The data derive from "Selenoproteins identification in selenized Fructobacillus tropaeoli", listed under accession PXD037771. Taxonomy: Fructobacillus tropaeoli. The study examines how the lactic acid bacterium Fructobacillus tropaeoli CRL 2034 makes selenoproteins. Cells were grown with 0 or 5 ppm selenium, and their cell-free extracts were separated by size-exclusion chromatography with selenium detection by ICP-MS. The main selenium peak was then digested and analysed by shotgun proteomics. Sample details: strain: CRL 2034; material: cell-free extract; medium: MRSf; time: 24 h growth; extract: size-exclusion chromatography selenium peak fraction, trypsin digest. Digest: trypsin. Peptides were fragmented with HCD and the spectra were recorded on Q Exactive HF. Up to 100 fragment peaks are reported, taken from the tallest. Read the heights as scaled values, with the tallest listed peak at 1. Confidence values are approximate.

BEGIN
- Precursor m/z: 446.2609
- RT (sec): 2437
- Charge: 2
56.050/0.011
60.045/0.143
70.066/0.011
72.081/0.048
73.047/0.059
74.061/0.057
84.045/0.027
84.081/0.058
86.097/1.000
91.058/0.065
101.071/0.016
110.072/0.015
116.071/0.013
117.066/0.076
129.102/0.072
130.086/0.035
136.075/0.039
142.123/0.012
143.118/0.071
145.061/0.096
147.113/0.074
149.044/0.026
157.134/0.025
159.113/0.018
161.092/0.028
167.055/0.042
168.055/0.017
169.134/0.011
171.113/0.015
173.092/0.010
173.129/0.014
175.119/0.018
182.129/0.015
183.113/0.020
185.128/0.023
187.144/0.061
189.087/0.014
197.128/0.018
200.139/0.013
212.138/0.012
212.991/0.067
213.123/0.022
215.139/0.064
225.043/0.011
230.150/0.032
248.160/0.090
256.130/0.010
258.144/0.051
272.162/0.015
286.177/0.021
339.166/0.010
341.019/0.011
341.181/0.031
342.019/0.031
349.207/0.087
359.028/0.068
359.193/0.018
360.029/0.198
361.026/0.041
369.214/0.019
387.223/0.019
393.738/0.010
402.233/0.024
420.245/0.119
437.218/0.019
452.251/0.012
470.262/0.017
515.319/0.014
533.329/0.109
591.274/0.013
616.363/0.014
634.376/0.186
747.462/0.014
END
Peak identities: 147.113 y1, 248.160 y2, 349.207 y3, 420.245 y4, 533.329 y5, 634.376 y6, 747.462 y7, 145.061 b2, 258.144 b3, 359.193 b4, 129.102 y1-H2O, 130.086 y1-NH3, 402.233 y4-H2O, 515.319 y5-H2O, 616.363 y6-H2O, 393.738 y8-H2O++, 341.181 b4-H2O, 60.045 a1, 117.066 a2, 230.150 a3, 143.118 int. GL-CO, 157.134 int. LA-CO, 171.113 int. GL, 173.092 int. AT, 185.128 int. LA, 187.144 int. LT-CO, 197.128 int. LT-H2O, 215.139 int. LT, 272.162 int. GLT, 286.177 int. TLA, 387.223 int. TLAT, 74.061 immonium T, 84.081 immonium K-NH3, 86.097 immonium L/I
Call: SGLTLATTK - 0.99
Modifications: none
Precursor mass error: -0.1 ppm
Matched intensity: 71%
Cleavages seen: 7 of 8
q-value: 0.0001
Species: Fructobacillus tropaeoli
Observed mass: 890.507 Da